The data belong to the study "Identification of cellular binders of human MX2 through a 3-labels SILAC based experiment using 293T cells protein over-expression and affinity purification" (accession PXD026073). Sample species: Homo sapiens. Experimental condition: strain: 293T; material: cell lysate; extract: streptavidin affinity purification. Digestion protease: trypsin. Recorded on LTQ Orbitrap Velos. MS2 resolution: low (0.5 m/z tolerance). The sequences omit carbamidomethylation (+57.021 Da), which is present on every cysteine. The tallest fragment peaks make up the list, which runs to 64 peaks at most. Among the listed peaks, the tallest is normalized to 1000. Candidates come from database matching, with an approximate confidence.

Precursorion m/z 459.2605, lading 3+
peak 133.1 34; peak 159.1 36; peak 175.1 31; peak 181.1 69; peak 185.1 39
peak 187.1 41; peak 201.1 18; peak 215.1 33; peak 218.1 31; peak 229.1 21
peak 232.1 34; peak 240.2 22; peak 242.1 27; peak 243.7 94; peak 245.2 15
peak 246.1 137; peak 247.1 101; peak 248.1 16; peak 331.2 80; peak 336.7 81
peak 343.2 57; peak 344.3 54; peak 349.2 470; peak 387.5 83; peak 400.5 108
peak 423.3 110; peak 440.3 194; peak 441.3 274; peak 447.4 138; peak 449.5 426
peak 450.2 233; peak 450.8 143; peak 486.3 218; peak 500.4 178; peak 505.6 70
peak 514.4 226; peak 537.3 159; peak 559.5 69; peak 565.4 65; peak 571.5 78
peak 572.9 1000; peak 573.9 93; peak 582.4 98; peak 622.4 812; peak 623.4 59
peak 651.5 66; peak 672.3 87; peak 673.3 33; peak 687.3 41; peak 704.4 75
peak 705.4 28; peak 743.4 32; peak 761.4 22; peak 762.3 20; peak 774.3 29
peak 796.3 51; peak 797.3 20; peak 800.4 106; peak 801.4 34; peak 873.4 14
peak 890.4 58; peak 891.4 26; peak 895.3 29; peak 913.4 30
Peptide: K(+4.03)VACIGAWHPAR(+6.02), 99%
PTMs: a SILAC label on K1 and a heavy SILAC label on R12
Elemental formula: C55[13C]6H92[2H]4N20O14S
Theoretical neutral mass: 1374.7588 Da
Explained intensity: 53%
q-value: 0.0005
Stretches of unproven order: P10-A11
Identified fragments: 181.1: y1 | 349.2: y3 | 175.1: y3++ | 486.3: y4 | 243.7: y4++ | 672.3: y5 | 336.7: y5++ | 743.4: y6 | 800.4: y7 | 913.4: y8 | 537.3: y9++ | 572.9: y10++ | 622.4: y11++ | 704.4: b7 | 890.4: b8 | 514.4: b9++ | 331.2: y3-H2O | 215.1: b2-NH3 | 159.1: imm. W | 673.3: y5 iso1 | 705.4: b7 iso1 | 801.4: y7 iso1 | 891.4: b8 iso1